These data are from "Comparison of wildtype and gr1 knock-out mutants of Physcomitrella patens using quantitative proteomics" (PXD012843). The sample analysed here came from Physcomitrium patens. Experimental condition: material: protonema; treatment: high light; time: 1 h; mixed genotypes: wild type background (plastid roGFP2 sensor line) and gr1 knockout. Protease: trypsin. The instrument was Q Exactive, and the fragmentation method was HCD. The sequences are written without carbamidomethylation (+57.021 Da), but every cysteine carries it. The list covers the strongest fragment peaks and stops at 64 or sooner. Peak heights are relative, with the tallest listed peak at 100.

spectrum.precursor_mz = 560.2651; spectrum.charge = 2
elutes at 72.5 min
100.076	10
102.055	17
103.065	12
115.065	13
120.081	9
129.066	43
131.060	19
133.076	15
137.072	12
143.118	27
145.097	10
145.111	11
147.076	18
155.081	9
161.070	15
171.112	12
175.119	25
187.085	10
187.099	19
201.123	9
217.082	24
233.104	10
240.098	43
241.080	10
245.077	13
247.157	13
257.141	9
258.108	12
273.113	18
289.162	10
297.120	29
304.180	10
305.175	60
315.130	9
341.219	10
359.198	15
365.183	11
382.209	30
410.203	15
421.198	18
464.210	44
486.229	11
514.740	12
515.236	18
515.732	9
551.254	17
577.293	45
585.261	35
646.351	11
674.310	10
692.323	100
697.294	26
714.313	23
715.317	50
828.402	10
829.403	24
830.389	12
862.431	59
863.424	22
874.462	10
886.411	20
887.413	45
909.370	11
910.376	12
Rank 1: EQGIDLSSDR, near certain
Monoisotopic mass: 1118.5204 Da; Precursor error: -4.2 ppm; Intensity explained: 33%; Bonds covered: 7 of 9; Observed mass: 1118.516 Da
Labelled peaks:
102.055 → a1
175.119 → y1
240.098 → b2-H2O
241.080 → b2-NH3
258.108 → b2
297.120 → b3-H2O
315.130 → b3
410.203 → b4-H2O
464.210 → y4
577.293 → y5
674.310 → y6-H2O
692.323 → y6
830.389 → b8
862.431 → y8